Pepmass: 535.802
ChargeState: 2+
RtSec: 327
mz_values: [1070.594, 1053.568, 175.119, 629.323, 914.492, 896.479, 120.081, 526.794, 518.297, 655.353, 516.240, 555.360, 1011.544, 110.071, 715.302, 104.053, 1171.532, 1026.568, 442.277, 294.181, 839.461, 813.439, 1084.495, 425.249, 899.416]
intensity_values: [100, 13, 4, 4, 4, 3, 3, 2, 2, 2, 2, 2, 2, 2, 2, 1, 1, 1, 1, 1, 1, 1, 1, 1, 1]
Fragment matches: 175.119: y1+, 425.249: y4-NH3+, 442.277: y4+, 516.240: b4+, 526.794: prec-H2O++, 555.360: y5+, 629.323: b5+, 813.439: y7+, 839.461: b7+, 896.479: b8+, 914.492: y8+, 1070.594: prec+
Possible peptides:
- RTEELPLGR (confidence 99%)
Modified residues: none; Molecular formula: C45H79N15O15; Calculated monoisotopic mass: 1069.5880 Da; Order not shown by the fragments: P6-L7

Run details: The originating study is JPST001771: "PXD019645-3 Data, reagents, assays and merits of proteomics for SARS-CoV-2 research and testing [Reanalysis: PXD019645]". Conditions of this sample: material: cells. The enzyme used for digestion was trypsin. The peptides were measured on Orbitrap Fusion Lumos.